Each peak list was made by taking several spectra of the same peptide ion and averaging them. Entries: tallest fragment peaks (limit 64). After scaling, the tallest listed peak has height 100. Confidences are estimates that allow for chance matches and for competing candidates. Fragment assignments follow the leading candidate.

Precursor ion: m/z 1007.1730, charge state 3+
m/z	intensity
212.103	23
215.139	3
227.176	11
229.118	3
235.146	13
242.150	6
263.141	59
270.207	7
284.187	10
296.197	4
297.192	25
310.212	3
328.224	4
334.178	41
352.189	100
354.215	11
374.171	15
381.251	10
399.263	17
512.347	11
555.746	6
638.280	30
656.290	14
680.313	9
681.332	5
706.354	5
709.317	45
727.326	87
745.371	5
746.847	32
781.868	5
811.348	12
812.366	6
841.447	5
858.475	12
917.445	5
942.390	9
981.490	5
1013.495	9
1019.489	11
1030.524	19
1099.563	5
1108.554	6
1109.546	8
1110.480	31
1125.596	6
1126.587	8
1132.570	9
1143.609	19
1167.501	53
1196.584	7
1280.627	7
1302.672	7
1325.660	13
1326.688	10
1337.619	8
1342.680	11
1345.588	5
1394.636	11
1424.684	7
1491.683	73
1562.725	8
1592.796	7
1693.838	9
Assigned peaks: y14 = 1491.683, y10 = 1167.501, y9 = 1110.480, int(PGG) = 212.103, b4 = 399.263, int(EMI) = 374.171, y6 = 811.348, y13 = 1394.636, b2 = 227.176, b5 = 512.347, b4-H2O = 381.251, b13-H2O = 1326.688, y7 = 942.390, b10-H2O = 1013.495, y5 = 680.313, y12 = 1337.619, b11-H2O = 1126.587, y15 = 1562.725, y9^2 = 555.746, y15^2 = 781.868, b8-H2O = 841.447, b3 = 328.224, b3-H2O = 310.212
Top hit: IITAITN(+0.98)MN(+0.98)GIISLAPGGIGPAMMC(+57.02)EMIK [0.99]
Formula: C130H223N31O40S5; Explained intensity: 34%; Backbone bonds with an ion: 13 of 28; Source protein: Valine--pyruvate aminotransferase (avtA, P09053); Position in protein: 266-294; Organism: Escherichia coli; Residues the ladder does not order: T6-L14, G18-I19, P21-A22, C25-K29

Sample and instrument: Sample from Escherichia coli. The spectra were recorded with HCD fragmentation.